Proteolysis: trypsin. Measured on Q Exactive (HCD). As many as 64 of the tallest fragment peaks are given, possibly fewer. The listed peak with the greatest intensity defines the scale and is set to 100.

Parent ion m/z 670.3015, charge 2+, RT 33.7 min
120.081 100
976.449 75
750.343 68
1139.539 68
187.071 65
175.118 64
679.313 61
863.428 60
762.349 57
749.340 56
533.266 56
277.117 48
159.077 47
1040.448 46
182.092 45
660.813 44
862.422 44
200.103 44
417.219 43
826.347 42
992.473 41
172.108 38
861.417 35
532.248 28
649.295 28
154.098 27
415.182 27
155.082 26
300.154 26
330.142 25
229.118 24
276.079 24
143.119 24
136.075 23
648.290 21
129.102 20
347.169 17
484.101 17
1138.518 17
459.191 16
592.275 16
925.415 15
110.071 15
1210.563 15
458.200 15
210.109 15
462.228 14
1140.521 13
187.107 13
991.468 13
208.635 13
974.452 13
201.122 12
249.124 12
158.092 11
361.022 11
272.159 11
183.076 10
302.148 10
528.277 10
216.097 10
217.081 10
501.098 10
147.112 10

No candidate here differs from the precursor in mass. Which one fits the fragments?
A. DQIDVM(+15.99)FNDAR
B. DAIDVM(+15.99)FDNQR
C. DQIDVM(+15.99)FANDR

B, DAIDVM(+15.99)FDNQR.

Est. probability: 99%
Peak labels: 120.081 F immonium, 158.092 y1-17, 159.077 a2, 175.118 y1, 187.071 b2, 272.159 a3, 300.154 b3, 415.182 b4, 417.219 y3, 532.248 y4, 679.313 y5, 762.349 y6-64, 826.347 y6, 861.417 y7-64, 925.415 y7, 976.449 y8-64, 1040.448 y8